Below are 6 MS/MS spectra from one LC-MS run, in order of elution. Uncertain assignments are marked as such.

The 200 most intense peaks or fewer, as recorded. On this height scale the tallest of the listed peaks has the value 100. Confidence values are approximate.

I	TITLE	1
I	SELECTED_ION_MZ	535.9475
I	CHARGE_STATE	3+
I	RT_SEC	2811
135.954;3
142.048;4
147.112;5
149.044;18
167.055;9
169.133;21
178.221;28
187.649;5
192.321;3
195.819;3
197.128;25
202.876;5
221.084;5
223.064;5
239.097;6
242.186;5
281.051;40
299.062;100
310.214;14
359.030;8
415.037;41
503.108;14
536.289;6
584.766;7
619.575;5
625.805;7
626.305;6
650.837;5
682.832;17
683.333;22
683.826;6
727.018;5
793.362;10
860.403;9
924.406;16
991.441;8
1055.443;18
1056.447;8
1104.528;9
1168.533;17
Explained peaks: y10^2+ isotope = 683.333, y7 = 1055.443, y10^2+ = 682.832, y8 = 1168.533, y6 = 924.406, y5 = 793.362, y8-64 = 1104.528, y6-64 = 860.403, y7-64 = 991.441, y7 isotope = 1056.447, y8^2+ = 584.766, b2 = 242.186
Putative peptide: IKPVLMMNK[+114.0429]M[+15.9949]DR
Confidence: 90%

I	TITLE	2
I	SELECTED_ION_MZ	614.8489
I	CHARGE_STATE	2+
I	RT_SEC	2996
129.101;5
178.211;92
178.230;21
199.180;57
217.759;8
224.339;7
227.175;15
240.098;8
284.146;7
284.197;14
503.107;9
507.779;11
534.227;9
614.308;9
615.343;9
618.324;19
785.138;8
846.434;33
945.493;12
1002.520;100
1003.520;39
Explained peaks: y8 = 1002.520, a2 = 199.180, y8 isotope = 1003.520, y6 = 846.434, y4 = 618.324, b2 = 227.175, b3 = 284.197, y7 = 945.493, y1-18 = 129.101
Putative peptide: IIGVDINK[+114.0429]DK
Confidence: 85%
Alternative assignments: something else, 15%

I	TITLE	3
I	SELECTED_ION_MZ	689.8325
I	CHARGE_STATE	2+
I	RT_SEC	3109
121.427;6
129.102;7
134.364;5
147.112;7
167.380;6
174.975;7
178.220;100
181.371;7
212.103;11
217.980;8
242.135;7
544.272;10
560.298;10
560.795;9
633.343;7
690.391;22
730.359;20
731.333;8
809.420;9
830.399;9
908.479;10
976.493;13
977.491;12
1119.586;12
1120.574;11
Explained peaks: y6 = 730.359, y8 = 976.493, y8 isotope = 977.491, y5 = 544.272, y1 = 147.112, y1-18 = 129.102
Putative peptide: C[+57.0215]K[+114.0429]FVWGPQDK
Confidence: 90%

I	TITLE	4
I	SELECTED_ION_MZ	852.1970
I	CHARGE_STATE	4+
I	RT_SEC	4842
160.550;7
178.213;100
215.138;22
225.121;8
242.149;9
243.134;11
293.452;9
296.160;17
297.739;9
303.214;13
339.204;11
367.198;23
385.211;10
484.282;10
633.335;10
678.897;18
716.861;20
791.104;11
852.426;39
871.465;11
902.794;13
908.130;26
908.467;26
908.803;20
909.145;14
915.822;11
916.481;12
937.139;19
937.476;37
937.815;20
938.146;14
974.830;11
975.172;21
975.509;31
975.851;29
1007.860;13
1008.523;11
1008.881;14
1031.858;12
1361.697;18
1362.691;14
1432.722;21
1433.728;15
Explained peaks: y23^3+ isotope = 937.476, y24^3+ 2nd isotope = 975.509, y24^3+ 3rd isotope = 975.851, y22^3+ = 908.130, y22^3+ isotope = 908.467, b4-18 = 367.198, a2 = 215.138, y24^3+ isotope = 975.172, y12 = 1432.722, y23^3+ 2nd isotope = 937.815, y22^3+ 2nd isotope = 908.803, y12^2+ = 716.861, y23^3+ = 937.139, y22^2+ = 1361.697, b3-18 = 296.160, y12 isotope = 1433.728, y22^3+ 3rd isotope = 909.145, y23^3+ 3rd isotope = 938.146, y25^3+ = 1007.860, y2 = 303.214, y24^3+ = 974.830, b2 = 243.134, b15-18^2+ = 871.465, b5 = 484.282, y5 = 633.335, b4 = 385.211, int AAV = 242.149, b2-18 = 225.121
Putative peptide: EIAAVISPELEHLDK[+114.0429]TLPTM[+15.9949]NNLISQDKR
Confidence: 90%

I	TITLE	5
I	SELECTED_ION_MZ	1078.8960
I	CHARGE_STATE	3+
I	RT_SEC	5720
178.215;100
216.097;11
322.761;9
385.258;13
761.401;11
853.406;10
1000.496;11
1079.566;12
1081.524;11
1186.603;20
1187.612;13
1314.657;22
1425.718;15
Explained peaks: y10 = 1314.657, y9 = 1186.603, b24^2+ = 1425.718, y3 = 385.258, y9 isotope = 1187.612, b2 = 216.097
Putative peptide: SQIK[+114.0429]EGKPSWGLPIDAVQWDIC[+57.0215]NLPLR
Confidence: 30%
Alternative assignments: SQIKEGK[+114.0429]PSWGLPIDAVQWDIC[+57.0215]NLPLR, 30%; something else, 40%
The doubt is over which residue is modified.

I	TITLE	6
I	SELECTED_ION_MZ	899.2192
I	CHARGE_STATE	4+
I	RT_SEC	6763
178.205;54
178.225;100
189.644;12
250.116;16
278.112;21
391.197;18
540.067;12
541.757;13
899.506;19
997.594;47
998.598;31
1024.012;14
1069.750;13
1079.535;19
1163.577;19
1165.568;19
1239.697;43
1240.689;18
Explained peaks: y9 = 997.594, y12 = 1239.697, y9 isotope = 998.598, b2 = 278.112, b9 = 1079.535, b3 = 391.197, a2 = 250.116
Putative peptide: NYIQSLTQMPK[+114.0429]MNFANVFIGANPLAVDLLEK
Confidence: 60%
Alternative assignments: something else, 40%

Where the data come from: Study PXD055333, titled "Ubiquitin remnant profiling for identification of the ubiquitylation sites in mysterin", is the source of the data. The sample derives from Homo sapiens. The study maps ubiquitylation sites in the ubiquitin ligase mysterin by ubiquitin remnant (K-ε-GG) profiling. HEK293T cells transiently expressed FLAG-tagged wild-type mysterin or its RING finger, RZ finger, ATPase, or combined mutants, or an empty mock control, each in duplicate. Sample conditions: strain: HEK293T; material: cells; genotype: mysterin RING finger mutant (H4014N) overexpression; extract: K-ε-GG ubiquitin remnant peptide enrichment. The proteins were cleaved with trypsin. The peptide ions were fragmented by HCD; the mass spectrometer was Orbitrap Fusion Lumos.